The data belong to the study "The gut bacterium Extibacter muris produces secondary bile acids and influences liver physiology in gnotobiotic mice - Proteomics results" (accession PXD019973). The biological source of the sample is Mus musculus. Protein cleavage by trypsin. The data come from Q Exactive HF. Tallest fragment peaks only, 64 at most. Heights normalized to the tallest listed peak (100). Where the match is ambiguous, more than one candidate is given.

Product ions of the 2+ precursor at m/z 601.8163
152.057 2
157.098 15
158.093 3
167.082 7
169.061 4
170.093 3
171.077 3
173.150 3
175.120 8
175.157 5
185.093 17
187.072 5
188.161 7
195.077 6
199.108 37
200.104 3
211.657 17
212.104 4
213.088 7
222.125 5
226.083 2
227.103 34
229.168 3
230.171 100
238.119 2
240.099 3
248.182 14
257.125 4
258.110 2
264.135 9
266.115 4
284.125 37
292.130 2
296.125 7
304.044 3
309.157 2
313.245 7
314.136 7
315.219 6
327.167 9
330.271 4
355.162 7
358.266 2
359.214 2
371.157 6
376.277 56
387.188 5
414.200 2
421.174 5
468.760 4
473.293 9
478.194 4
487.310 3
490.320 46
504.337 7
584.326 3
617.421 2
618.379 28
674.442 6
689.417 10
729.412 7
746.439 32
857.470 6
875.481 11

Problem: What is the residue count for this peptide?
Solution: 9 amino acid residues.

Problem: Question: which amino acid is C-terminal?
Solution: K (lysine).

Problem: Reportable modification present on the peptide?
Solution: Yes, this peptide has acetylation on the N-terminus and a TMT 6/10/11-plex tag on K9.

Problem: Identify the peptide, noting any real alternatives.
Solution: (ac)-TSPEGAQNK(tmt)
Chance of being right: 99%
Competing matches: -

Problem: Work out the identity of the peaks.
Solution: 230.171 whole tag; 376.277 y1; 490.320 y2; 284.125 int. PEG; 746.439 y5; 618.379 y3; 875.481 y6; 689.417 y4; 473.293 y2-NH3; 314.136 int. SPE; 355.162 int. PEGA; 296.125 int. SPE-H2O; 213.088 b2-H2O; 729.412 y5-NH3; 371.157 int. SPEG; 857.470 y6-H2O; 257.125 int. GAQ; 266.115 int. PEG-H2O; 240.099 int. EGA-H2O; 258.110 int. EGA; 358.266 y1-H2O

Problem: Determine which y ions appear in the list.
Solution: y1, y2, y3, y4, y5 and y6.

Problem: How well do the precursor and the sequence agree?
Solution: Error in ppm: +3.2 (calculated m/z 601.8144).